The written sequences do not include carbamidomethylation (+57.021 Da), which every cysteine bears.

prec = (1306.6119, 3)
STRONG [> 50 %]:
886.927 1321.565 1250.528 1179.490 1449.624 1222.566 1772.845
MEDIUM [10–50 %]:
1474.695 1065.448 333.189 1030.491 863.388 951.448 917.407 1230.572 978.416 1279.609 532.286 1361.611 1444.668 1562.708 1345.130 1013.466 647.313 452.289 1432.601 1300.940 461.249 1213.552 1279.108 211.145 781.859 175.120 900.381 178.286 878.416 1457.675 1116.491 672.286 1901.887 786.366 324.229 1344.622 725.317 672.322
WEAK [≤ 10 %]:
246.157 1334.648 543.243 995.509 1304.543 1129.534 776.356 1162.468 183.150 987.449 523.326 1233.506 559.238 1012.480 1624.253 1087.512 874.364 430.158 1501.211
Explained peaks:
175.120	y_1
246.157	y_2
333.189	y_3
461.249	y_4
532.286	y_5
647.313	y_6
776.356	y_7
863.388	y_8
978.416	y_9
1065.448	y_10
1179.490	y_11
1250.528	y_12
1321.565	y_13
1449.624	y_14
725.317	y_14++
1562.708	y_15
781.859	y_15++
1772.845	y_17
886.927	y_17++
1901.887	y_18
951.448	y_18++
1129.534	y_21++
1222.566	y_23++
1279.108	y_24++
1344.622	y_25++
1444.668	y_27++
1501.211	y_28++
559.238	b_5
672.322	b_6
786.366	b_7
917.407	b_8
1030.491	b_9
1087.512	b_10
1230.572	b_11
1361.611	b_12
1474.695	b_13
1162.468	y_11-NH3
1233.506	y_12-NH3
1304.543	y_13-NH3
1432.601	y_14-NH3
878.416	y_17-NH3++
900.381	b_8-NH3
1012.480	b_9-H2O
1013.466	b_9-NH3
1213.552	b_11-NH3
1457.675	b_13-NH3
1300.940	prec-NH3+++
183.150	internal PL-CO
211.145	internal PL
324.229	internal PLL
430.158	internal GEQD
452.289	internal PLLQ
523.326	internal PLLQA
1279.609	y_24++ isotope
1345.130	y_25++ isotope
Proposed peptides:
1. LSNDELNMLGE[+14.0157]MIGEQDIEPLLQAANSDSEDAQSAR - 0.90
Mods: methylation on E11
Molecular formula: C160H261N45O65S2
Monoisotopic mass: 3916.7943 Da
Explained intensity: 94%
Bonds covered: 27 of 35
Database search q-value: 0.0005
Protein match: RNA polymerase-associated protein RapA (rapA, P60241)
Position in protein: 365-400
Protein's organism: Escherichia coli
Stretches of unproven order: L1-E5, G14-E15, Q16-I18, P20-L21

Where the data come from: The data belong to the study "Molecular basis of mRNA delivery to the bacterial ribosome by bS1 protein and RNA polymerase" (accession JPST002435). Organism: Escherichia coli. Conditions of this sample: fraction: peptide SEC fraction 5. The protein sample was treated with trypsin for digestion. MS2 spectra: HCD, acquired on Orbitrap Fusion Lumos.